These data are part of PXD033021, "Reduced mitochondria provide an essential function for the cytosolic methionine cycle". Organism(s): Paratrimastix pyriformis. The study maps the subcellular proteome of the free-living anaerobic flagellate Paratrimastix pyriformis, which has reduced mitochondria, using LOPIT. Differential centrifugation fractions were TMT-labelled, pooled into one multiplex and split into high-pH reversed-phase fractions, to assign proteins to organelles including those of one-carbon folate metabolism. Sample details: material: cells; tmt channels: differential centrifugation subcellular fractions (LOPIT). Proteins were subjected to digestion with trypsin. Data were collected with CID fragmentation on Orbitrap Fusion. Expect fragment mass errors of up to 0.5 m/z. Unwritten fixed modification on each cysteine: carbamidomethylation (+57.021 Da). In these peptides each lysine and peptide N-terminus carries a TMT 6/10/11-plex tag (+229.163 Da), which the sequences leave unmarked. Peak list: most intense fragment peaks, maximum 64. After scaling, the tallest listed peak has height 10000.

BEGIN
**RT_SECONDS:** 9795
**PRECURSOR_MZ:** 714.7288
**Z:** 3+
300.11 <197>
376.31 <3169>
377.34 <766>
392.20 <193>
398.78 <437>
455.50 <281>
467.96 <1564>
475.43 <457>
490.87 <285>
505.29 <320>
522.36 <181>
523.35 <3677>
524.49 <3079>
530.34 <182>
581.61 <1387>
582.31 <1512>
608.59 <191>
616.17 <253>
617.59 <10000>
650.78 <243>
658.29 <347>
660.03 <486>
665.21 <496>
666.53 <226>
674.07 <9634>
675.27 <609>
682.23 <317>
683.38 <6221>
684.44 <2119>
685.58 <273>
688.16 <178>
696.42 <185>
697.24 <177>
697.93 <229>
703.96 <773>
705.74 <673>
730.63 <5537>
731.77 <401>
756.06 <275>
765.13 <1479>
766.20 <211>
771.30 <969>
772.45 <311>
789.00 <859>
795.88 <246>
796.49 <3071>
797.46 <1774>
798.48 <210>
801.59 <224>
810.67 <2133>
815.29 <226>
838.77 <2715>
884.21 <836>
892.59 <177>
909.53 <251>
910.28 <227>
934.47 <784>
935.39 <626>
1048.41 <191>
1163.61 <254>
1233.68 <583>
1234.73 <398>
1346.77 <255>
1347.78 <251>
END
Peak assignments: 376.31 -> y1 +K, 523.35 -> y2 +F, 683.38 -> y3 +C, 796.49 -> y4 +L, 398.78 -> y4(2+), 909.53 -> y5 +I, 490.87 -> y6(2+) +A, 530.34 -> b3 +DNA, 658.29 -> b4 +Q, 771.30 -> b5 +L, 934.47 -> b6 +Y, 467.96 -> b6(2+), 581.61 -> b8(2+) +LD, 1233.68 -> b9 +A, 617.59 -> b9(2+), 1346.77 -> b10 +I, 674.07 -> b10(2+), 730.63 -> b11(2+) +L, 810.67 -> b12(2+) +C, 884.21 -> b13(2+) +F, 505.29 -> y2-18, 801.59 -> b12-18(2+), 377.34 -> y1 iso1, 684.44 -> y3 iso1, 772.45 -> b5 iso1, 797.46 -> y4 iso1, 1234.73 -> b9 iso1, 1347.78 -> b10 iso1
Likeliest peptide: DNAQLYLDAILCFK, 99%
PTMs: only the fixed ones
Chemical formula: C92[13C]8H158N20[15N]2O27S
Precursor mass error: +2.3 ppm
Backbone bonds with an ion: 10 of 13
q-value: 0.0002
Protein: SPFH/Band 7/PHB domain protein (PAPYR_7212, A0ABQ8UFV8)
Position in protein: 136-149
Protein's organism: Paratrimastix pyriformis
Observed mass: 2141.165 Da